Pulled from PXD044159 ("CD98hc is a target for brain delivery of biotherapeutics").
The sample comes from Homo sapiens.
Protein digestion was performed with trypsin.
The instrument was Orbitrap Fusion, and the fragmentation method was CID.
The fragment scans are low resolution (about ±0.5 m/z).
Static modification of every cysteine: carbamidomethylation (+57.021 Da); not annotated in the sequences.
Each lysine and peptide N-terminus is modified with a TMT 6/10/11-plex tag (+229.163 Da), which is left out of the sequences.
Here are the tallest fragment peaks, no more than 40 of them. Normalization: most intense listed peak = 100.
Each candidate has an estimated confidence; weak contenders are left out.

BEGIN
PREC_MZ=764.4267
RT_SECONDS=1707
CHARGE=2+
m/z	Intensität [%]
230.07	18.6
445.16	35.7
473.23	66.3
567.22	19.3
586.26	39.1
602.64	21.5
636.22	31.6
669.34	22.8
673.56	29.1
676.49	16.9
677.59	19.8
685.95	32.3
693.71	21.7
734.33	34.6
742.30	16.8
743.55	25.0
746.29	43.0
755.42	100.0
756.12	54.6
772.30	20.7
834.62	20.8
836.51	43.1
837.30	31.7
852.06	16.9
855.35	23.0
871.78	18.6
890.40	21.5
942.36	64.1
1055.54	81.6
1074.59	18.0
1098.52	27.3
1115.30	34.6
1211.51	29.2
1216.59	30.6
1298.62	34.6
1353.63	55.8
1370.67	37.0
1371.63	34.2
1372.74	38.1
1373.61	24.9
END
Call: SGVLSVSSGAAAHR, 99%
Calculated monoisotopic mass: 1526.8368 Da; Error: +1.3 ppm; Share of listed intensity explained: 43%; Backbone bonds with an ion: 9 of 13; Protein match: Laminin subunit alpha-4 (LAMA4, Q16363); Taxon: Homo sapiens; Residues whose order the peaks leave open: G2-V3, S8-A10
Assignments:
a3+: 445.16
b3+: 473.23
b4+: 586.26
y7+: 669.34
p-H2O++: 755.42
b6+: 772.30
y9+: 855.35
y10+: 942.36
y11+: 1055.54
b10+: 1074.59
y13+: 1211.51
b12+: 1216.59
b13+: 1353.63